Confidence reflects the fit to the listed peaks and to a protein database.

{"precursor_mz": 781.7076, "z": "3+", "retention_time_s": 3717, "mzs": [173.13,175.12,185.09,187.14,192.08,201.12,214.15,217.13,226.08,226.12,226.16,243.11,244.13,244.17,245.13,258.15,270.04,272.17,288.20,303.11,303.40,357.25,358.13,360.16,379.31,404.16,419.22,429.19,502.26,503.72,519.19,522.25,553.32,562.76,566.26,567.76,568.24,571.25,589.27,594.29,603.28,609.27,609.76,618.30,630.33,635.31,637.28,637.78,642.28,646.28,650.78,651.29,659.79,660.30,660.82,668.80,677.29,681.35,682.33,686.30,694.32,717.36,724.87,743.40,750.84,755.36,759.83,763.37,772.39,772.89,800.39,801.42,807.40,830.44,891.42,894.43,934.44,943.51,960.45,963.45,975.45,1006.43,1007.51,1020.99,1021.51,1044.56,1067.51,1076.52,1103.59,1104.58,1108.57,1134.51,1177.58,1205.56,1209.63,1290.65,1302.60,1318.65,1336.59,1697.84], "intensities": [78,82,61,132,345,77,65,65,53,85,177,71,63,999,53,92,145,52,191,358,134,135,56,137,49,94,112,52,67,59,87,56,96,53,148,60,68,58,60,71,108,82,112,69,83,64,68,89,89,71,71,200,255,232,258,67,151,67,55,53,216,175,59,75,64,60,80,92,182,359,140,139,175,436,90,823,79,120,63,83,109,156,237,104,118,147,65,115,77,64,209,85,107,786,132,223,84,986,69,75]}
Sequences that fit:
- [Carbamyl]-MQTDKPFDQTTISLQM[Oxidation]GTNK (0.80)
- something unlisted (0.20)
Neutral mass: 2342.101 Da
Ions assigned: 303.11 b2, 360.16 int PFD, 404.16 b3, 419.22 y4, 502.26 y5-CH4SO, 503.72 b8^2+, 519.19 b4, 566.26 y5, 567.76 b9^2+, 589.27 int PFDQT, 609.27 b10-H2O^2+, 609.76 b10-NH3^2+, 659.79 b11-H2O^2+, 660.82 y12-NH3^2+, 668.80 b11^2+, 677.29 y6-NH3, 694.32 y6, 743.40 y7-CH4SO, 800.39 y14^2+, 807.40 y7, 830.44 y8-CH4SO, 891.42 b7, 894.43 y8, 1006.43 b8, 1007.51 y9, 1020.99 y18^2+, 1076.52 y19-NH3^2+, 1108.57 y10, 1134.51 b9, 1209.63 y11, 1336.59 b11

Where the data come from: The sample derives from Homo sapiens. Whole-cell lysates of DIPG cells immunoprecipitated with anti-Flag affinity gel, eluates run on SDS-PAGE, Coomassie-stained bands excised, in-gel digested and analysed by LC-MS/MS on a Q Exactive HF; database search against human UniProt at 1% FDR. Conditions of this sample: material: anti-Flag immunoprecipitate from whole-cell lysate; extract: Flag affinity pull-down, SDS-PAGE gel bands. For digestion, trypsin was used. Instrument = Q Exactive HF; fragmentation = HCD.